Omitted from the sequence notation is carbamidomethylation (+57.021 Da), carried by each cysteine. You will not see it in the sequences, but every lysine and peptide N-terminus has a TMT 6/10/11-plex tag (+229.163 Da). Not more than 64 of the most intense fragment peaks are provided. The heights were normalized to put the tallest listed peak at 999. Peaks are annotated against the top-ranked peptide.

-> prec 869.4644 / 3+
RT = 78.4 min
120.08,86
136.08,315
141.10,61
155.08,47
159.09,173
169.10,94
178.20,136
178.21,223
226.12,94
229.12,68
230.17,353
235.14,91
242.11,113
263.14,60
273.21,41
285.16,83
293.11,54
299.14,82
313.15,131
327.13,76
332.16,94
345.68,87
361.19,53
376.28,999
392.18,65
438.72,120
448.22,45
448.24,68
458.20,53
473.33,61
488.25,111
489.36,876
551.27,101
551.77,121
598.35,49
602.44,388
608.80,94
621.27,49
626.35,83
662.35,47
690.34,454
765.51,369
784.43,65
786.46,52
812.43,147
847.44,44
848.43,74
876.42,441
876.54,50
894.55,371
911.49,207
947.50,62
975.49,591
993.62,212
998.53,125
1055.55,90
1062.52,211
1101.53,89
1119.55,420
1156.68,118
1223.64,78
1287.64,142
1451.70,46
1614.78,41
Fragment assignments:
376.28 y1 +K
489.36 y2 +I
602.44 y3 +L
765.51 y4 +Y
894.55 y5 +E
993.62 y6 +V
1156.68 y7 +Y
448.24 b2 +AM[+15.9949]
690.34 b4 +NQ
876.42 b5 +W
975.49 b6 +V
1062.52 b7 +S
1119.55 b8 +G
1287.64 b10 +PA
876.54 y5-H2O
626.35 b4-CH4SO
812.43 b5-CH4SO
911.49 b6-CH4SO
998.53 b7-CH4SO
1055.55 b8-CH4SO
1101.53 b8-H2O
1223.64 b10-CH4SO
273.21 a1
662.35 a4
848.43 a5
947.50 a6
141.10 internal PA-CO
155.08 internal GP
169.10 internal PA
226.12 internal GPA
229.12 internal VE
235.14 internal YV-CO
242.11 internal SGP
263.14 internal YV
293.11 internal EY
299.14 internal YY-CO
313.15 internal SGPA
327.13 internal YY
332.16 internal PAY
392.18 internal YVE
136.08 imm(Y)
159.09 imm(W)
230.17 cleaved tag
Possible sequences:
* AM[+15.9949]NQWVSGPAYYVEYLIK, secure
Modifications: oxidation on M2 | Calculated monoisotopic mass: 2605.3656 Da | Error: +2.2 ppm | Cleavages seen: 14 of 17 | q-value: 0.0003 | Organism: Mus musculus | Neutral mass: 2605.371 Da

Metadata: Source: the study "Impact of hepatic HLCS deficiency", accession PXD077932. The sample is from Mus musculus. The sample: run type: fraction series; material: liver; genotype: Hlcs floxed; time: 24 h fasted; tmt mix: eGFP-injected control and iCre-injected Hlcs liver knockout; fraction: 10. The digest was prepared with trypsin. How were the spectra acquired? On Orbitrap Fusion Lumos, using HCD.